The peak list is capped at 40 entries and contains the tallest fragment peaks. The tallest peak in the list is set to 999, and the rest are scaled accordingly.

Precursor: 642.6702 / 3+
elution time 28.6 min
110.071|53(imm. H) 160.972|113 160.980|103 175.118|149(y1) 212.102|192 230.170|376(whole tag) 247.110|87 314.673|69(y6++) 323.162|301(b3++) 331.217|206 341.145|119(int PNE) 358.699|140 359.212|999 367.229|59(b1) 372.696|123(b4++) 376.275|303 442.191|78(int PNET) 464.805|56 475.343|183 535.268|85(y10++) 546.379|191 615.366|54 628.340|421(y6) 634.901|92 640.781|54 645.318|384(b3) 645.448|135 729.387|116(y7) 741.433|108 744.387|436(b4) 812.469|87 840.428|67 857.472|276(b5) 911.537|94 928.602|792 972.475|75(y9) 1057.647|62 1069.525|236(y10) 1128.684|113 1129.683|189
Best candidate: [TMT6plex]-HYDVIPNETPGALDR
ID confidence: confident
Modifications: a TMT 6/10/11-plex tag on the N-terminus | Molecular formula: C82[13C]4H133N22[15N]O27 | Error: +2.2 ppm | Explained intensity: 43% | Bonds covered: 8 of 14 | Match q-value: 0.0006 | Neutral mass: 1924.989 Da

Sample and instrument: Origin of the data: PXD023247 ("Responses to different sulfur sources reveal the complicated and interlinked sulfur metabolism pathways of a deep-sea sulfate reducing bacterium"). The sample originates from Oceanidesulfovibrio marinus. Conditions of this sample: run type: fraction series; strain: CS1; material: cells. Digestion was done with trypsin. Note that the data were acquired on Q Exactive Plus with HCD fragmentation.